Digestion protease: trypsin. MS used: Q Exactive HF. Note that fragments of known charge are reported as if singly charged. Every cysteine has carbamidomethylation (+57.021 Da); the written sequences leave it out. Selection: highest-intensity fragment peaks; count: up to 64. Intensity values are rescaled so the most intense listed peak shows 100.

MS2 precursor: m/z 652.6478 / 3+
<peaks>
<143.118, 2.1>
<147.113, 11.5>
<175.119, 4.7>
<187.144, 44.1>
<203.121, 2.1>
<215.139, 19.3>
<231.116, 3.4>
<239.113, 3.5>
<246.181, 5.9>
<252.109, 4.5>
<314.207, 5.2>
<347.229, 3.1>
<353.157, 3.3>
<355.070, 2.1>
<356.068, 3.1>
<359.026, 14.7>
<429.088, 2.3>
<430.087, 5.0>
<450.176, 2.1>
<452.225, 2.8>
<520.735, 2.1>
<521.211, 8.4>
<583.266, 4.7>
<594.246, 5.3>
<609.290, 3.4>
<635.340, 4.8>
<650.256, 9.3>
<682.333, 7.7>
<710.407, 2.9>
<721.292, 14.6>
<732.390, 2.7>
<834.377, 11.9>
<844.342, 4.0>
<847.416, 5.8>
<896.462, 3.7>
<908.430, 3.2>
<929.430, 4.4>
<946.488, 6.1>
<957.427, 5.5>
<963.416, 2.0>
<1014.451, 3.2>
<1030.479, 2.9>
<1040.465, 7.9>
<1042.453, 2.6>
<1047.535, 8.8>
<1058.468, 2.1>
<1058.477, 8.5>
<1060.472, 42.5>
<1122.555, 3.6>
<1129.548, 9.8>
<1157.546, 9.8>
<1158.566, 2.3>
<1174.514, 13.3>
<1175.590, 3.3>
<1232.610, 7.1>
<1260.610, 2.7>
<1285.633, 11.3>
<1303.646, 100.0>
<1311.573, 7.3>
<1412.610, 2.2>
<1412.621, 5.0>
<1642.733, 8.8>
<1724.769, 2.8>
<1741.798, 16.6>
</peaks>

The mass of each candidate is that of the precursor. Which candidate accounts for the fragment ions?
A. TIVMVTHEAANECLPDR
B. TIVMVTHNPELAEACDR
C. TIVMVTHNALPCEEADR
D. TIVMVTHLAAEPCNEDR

(B)

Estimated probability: 0.99
Annotation:
a2 187.144
y9 1060.472
b2 215.139
y15 1741.798
y6 721.292
y10 1174.514
y7 834.377
y5 650.256
y14 1642.733
y4 521.211
y11 1311.573
b3 314.207
y12 1412.621
y1 175.119
int(HN) 252.109
b8 896.462
b10 1122.555
int(TH) 239.113
int(VM) 231.116
int(THN) 353.157
y15-NH3 1724.769
int(VTHN) 452.225
y9-H2O 1042.453
int(VM-CO) 203.121
y3 450.176
y8 963.416